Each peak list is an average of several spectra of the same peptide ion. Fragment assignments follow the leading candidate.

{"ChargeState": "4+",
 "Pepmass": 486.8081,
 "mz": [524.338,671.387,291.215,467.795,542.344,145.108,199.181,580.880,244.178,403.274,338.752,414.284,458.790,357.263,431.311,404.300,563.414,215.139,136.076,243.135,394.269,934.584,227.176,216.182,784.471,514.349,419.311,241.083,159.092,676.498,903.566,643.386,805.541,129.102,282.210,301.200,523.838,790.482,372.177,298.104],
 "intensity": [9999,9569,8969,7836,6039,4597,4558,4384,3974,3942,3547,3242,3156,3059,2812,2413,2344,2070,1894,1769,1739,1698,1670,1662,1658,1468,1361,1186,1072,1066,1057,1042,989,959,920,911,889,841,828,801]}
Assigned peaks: intact tag (145.108), int II-CO (199.181), int EI-CO (215.139), a1 (216.182), int II (227.176), int EI (243.135), b1 (244.178), y2^2+ (282.210), y1 (291.215), y3^2+ (338.752), b2 (357.263), int IEE (372.177), y4-H2O^2+ (394.269), y4^2+ (403.274), b3 (414.284), y5-H2O^2+ (458.790), y5^2+ (467.795), a4 (514.349), y6^2+ (524.338), b4 (542.344), y2 (563.414), y7^2+ (580.880), a5 (643.386), b5 (671.387), y3 (676.498), b6 (784.471), y4 (805.541), y5 (934.584)
Best candidate: [iTRAQ4plex]-VIGQEIIIEEIK[iTRAQ4plex]K[iTRAQ4plex], 0.99
Monoisotopic mass: 1943.2032 Da | Intensity explained: 86%

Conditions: This one is from Plasmodium falciparum. Acquired with HCD fragmentation.